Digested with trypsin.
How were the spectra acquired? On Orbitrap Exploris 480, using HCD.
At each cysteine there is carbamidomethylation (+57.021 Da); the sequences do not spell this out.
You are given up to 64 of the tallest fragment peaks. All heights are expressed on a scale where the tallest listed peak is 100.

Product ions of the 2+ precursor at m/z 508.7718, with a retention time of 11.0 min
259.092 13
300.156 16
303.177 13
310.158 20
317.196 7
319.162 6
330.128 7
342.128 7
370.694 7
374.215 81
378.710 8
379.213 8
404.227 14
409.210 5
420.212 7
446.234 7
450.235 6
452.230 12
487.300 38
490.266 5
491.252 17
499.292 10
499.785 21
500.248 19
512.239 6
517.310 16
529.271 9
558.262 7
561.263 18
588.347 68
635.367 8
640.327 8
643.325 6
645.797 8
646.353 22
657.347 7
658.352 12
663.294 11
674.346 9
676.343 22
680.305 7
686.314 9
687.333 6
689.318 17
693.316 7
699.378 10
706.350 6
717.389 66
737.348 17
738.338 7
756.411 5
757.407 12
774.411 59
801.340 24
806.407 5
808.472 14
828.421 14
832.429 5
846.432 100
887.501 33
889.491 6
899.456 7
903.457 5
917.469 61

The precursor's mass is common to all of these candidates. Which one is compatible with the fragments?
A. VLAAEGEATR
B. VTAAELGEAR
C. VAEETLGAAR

C, peptide VAEETLGAAR.

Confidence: high
Identified fragments:
- 317.196: y3
- 374.215: y4
- 487.300: y5
- 588.347: y6
- 717.389: y7
- 846.432: y8
- 917.469: y9
- 300.156: b3
- 643.325: b6
- 699.378: y7-H2O
- 828.421: y8-H2O
- 899.456: y9-H2O
- 450.235: y9-H2O(2+)
- 512.239: b5-H2O
- 259.092: int(EE)
- 330.128: int(AEE)
Apparently also in the isolation window: KLQELGATR, 2+, precursor 508.30. Ions: y4 404.227, y5 517.310, y6 646.353, y7 774.411, y8 887.501